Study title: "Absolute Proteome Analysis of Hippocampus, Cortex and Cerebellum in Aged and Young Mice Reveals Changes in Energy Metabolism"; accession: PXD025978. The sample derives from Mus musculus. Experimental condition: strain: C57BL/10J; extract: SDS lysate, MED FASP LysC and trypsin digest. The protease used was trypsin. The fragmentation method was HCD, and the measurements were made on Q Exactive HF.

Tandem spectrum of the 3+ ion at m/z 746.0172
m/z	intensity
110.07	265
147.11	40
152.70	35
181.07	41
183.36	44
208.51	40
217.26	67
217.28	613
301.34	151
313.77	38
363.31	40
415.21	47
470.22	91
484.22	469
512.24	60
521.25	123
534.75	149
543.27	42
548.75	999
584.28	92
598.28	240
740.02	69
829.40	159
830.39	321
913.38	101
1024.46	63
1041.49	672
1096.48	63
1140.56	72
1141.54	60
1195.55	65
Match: RFFESYHEVPDGTQCHRK
ID confidence: high, 90%
Mods: none
Formula: C98H142N30O29S
Mass error: +0.8 ppm
Share of listed intensity explained: 70%
Bond coverage: 6 of 17
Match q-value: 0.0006
Taxon: Mus musculus
Precursor neutral mass: 2235.030 Da
Assignments: 110.07 -> imm H, 147.11 -> y1, 415.21 -> y7(2+), 484.22 -> b7(2+), 512.24 -> y9-H2O(2+), 521.25 -> y9(2+), 548.75 -> b8(2+), 598.28 -> b9(2+), 740.02 -> prec-H2O(3+), 829.40 -> y7, 830.39 -> b6, 1024.46 -> y9-NH3, 1041.49 -> y9, 1096.48 -> b8, 1140.56 -> y10, 1195.55 -> b9